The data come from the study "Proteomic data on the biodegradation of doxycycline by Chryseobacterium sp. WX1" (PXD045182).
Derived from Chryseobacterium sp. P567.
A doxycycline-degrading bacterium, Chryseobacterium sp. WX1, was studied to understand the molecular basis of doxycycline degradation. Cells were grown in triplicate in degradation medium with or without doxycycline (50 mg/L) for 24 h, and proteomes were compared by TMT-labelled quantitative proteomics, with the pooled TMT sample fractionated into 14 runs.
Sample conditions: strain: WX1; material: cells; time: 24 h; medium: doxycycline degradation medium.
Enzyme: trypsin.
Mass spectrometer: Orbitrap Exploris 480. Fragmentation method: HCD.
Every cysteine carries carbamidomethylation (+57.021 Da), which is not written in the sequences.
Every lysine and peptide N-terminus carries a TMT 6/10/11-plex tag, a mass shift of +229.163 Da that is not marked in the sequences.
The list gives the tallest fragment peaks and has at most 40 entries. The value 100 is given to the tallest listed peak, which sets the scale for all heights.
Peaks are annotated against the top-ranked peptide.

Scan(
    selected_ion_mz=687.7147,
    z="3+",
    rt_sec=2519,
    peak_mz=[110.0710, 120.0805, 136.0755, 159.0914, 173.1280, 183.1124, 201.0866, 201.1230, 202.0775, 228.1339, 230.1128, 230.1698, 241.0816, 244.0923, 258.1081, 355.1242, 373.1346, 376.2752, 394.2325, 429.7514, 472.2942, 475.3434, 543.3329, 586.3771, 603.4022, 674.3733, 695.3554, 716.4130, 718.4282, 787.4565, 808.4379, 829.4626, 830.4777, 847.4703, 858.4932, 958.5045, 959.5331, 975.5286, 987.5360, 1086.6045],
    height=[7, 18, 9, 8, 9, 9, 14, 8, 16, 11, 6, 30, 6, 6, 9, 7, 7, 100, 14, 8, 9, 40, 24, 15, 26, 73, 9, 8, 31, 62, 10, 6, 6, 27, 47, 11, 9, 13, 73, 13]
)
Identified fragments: 376.28 -> y1 +K, 475.34 -> y2 +V, 603.40 -> y3 +Q, 718.43 -> y4 +D, 847.47 -> y5 +E, 975.53 -> y6 +Q, 472.29 -> b2 +LE, 543.33 -> b3 +A, 674.37 -> b4 +M, 787.46 -> b5 +L, 858.49 -> b6 +A, 987.54 -> b7 +E, 1086.60 -> b8 +V, 586.38 -> y3-NH3, 829.46 -> y5-H2O, 958.50 -> y6-NH3, 201.09 -> internal EA, 228.13 -> internal VQ, 230.11 -> internal QE-CO, 244.09 -> internal DQ, 258.11 -> internal QE, 355.12 -> internal QED-H2O, 373.13 -> internal QED, 230.17 -> tag ion
Peptide: LEAMLAEVQEDQVK
Estimated probability: 99%
Other candidates: none
Modified residues: only the fixed ones
Formula: C84[13C]8H155N19[15N]2O29S
Precursor mass error: -0.3 ppm
Share of listed intensity explained: 81%
Cleavages seen: 12 of 13
Protein: Phospholipase C, phosphocholine-specific (EU348_01440, A0A411DHY5)
Location: 303-316
Precursor neutral mass: 2060.122 Da
Order not fixed by the main ion series: L1-E2